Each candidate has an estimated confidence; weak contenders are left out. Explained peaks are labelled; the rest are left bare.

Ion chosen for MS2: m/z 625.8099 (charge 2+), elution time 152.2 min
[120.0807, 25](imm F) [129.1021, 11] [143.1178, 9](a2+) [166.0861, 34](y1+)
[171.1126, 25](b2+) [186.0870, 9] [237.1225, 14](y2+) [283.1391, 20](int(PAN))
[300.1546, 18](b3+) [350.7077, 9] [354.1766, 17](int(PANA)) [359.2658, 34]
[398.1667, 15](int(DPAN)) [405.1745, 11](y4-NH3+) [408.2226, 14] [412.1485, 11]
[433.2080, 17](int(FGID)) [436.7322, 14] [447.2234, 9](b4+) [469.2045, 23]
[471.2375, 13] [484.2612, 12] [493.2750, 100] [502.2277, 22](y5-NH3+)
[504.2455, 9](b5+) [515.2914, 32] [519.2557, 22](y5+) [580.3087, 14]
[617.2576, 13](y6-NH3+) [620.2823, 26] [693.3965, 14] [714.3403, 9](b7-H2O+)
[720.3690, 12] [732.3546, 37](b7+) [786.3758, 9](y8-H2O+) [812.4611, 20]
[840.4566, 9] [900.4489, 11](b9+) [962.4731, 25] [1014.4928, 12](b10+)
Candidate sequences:
1) VAEFGIDPANAF - confident
Modified residues: none
Molecular formula: C58H83N13O18
Cleavages seen: 8 of 11
Protein match: Glucose-6-phosphate isomerase (pgi, A0A857A934)
Residues: 262-273
Cleavage: one end was not made by the enzyme

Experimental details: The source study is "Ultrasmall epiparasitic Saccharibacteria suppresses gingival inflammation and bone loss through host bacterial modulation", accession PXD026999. The sample was prepared from Schaalia odontolytica. The study asks how association with the ultrasmall epibiont Saccharibacteria (TM7) changes its host bacterium Schaalia odontolytica XH001 and its ability to induce periodontal inflammation. Cell wall proteomes of XH001 cultures with and without the TM7 epibiont (5 biological replicates each) were compared by nanoLC-MS/MS. Cells grown 24 h in BHI; SDS boiling, freeze-thaw and washes to purify cell walls; mutanolysin release of cell wall proteins; FASP trypsin digestion; C18 cleanup; nanoLC-MS/MS on Orbitrap Fusion. Conditions of this sample: material: cell wall; medium: brain heart infusion (BHI) broth; time: 24 h growth; extract: mutanolysin-released cell wall proteins. The proteins underwent trypsin digestion. Spectra from Orbitrap Fusion.